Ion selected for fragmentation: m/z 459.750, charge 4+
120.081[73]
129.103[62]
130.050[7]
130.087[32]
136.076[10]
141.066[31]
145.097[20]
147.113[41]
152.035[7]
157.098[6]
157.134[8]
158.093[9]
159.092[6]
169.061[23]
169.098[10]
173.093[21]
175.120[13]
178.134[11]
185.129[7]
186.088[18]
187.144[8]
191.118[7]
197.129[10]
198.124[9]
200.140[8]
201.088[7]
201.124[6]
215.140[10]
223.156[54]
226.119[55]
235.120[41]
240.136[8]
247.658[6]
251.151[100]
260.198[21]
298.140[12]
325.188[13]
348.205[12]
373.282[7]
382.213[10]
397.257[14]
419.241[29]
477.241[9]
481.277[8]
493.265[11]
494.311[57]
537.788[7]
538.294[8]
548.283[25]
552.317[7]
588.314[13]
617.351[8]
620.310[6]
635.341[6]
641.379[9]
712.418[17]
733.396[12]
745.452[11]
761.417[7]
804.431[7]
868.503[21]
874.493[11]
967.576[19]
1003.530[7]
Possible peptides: {"HLPAELTAEEKEDLLK": "99%"}
Mods: none | Formula: C81H134N20O28 | Source protein: RNA-binding region-containing protein 3 (RNPC3, Q96LT9) | Measured neutral mass: 1834.971 Da
What each peak is:
120.081[73] [unassigned]
129.103[62] [y1-H2O]
130.050[7] [unassigned]
130.087[32] [y1-NH3]
136.076[10] [unassigned]
141.066[31] [unassigned]
145.097[20] [unassigned]
147.113[41] [y1]
152.035[7] [unassigned]
157.098[6] [unassigned]
157.134[8] [unassigned]
158.093[9] [unassigned]
159.092[6] [unassigned]
169.061[23] [unassigned]
169.098[10] [unassigned]
173.093[21] [unassigned]
175.120[13] [unassigned]
178.134[11] [unassigned]
185.129[7] [unassigned]
186.088[18] [unassigned]
187.144[8] [y3^2+]
191.118[7] [unassigned]
197.129[10] [unassigned]
198.124[9] [unassigned]
200.140[8] [unassigned]
201.088[7] [unassigned]
201.124[6] [unassigned]
215.140[10] [unassigned]
223.156[54] [a2]
226.119[55] [unassigned]
235.120[41] [unassigned]
240.136[8] [unassigned]
247.658[6] [unassigned]
251.151[100] [b2]
260.198[21] [y2]
298.140[12] [internal PAE]
325.188[13] [unassigned]
348.205[12] [b3]
373.282[7] [y3]
382.213[10] [unassigned]
397.257[14] [unassigned]
419.241[29] [b4]
477.241[9] [unassigned]
481.277[8] [unassigned]
493.265[11] [y8-H2O^2+]
494.311[57] [unassigned]
537.788[7] [y9^2+]
538.294[8] [y9^2+ isotope]
548.283[25] [b5]
552.317[7] [unassigned]
588.314[13] [y10^2+]
617.351[8] [y5]
620.310[6] [unassigned]
635.341[6] [unassigned]
641.379[9] [unassigned]
712.418[17] [unassigned]
733.396[12] [unassigned]
745.452[11] [y6]
761.417[7] [unassigned]
804.431[7] [unassigned]
868.503[21] [unassigned]
874.493[11] [y7]
967.576[19] [unassigned]
1003.530[7] [y8]

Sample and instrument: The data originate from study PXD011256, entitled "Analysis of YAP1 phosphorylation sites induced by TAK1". Sampled organism(s): Homo sapiens. Experimental condition: strain: HEK293T; material: cells; genotype: Flag-YAP with HA-TAK1 overexpression; extract: anti-Flag immunoprecipitate (YAP). Proteins were subjected to digestion with trypsin. Instrument: LTQ Orbitrap Elite, HCD.